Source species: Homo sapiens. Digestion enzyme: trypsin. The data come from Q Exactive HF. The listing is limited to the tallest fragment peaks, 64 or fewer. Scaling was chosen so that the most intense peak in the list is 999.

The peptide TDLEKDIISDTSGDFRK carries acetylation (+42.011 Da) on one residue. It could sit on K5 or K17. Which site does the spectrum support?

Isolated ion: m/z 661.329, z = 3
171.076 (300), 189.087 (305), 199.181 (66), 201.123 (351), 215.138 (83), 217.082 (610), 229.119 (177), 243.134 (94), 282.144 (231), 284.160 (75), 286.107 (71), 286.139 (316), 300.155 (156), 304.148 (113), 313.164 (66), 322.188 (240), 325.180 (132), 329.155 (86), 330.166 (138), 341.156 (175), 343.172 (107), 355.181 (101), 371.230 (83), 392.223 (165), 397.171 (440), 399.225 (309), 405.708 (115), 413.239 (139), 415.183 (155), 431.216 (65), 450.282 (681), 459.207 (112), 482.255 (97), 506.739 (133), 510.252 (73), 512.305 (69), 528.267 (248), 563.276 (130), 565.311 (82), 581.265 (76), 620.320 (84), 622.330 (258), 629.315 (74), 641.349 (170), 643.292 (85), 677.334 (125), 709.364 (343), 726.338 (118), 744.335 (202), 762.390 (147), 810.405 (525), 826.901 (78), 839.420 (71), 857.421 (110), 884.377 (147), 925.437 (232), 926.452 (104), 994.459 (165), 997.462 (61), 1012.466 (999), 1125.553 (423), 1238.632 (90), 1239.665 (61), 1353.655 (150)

With the modification at K5, the peptide reads TDLEK[Acetyl]DIISDTSGDFRK. When tested against y3+ at 450.282, y7+ at 810.405 and y9+ at 1012.466, the placement at K5 holds and the placement at K17 does not.

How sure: 0.99
Assignments: 1012.47 -> y9+, 450.28 -> y3+, 217.08 -> b2+, 810.41 -> y7+, 397.17 -> int. EK[Acetyl]D-H2O, 1125.55 -> y10+, 201.12 -> int. IS, 709.36 -> y6+, 286.14 -> int. K[Acetyl]D, 399.23 -> int. K[Acetyl]DI, 189.09 -> a2+, 622.33 -> y5+, 528.27 -> int. DLEK[Acetyl], 925.44 -> y8+, 282.14 -> int. EK[Acetyl]-H2O, 744.34 -> b6+, 229.12 -> int. DL, 994.46 -> y9-H2O+, 300.16 -> int. EK[Acetyl], 415.18 -> int. EK[Acetyl]D, 1353.66 -> y12+, 762.39 -> y13++, 413.24 -> int. LEK[Acetyl], 330.17 -> b3+, 506.74 -> y9++, 563.28 -> y10++, 677.33 -> y12++, 726.34 -> b6-H2O+, 405.71 -> y7++, 459.21 -> b4+, 857.42 -> b7+, 355.18 -> y6++, 243.13 -> int. LE, 1238.63 -> y11+, 215.14 -> int. LE-CO, 565.31 -> y4+, 826.90 -> y14++, 629.32 -> b5+, 839.42 -> b7-H2O+, 512.31 -> int. K[Acetyl]DII, 431.22 -> a4+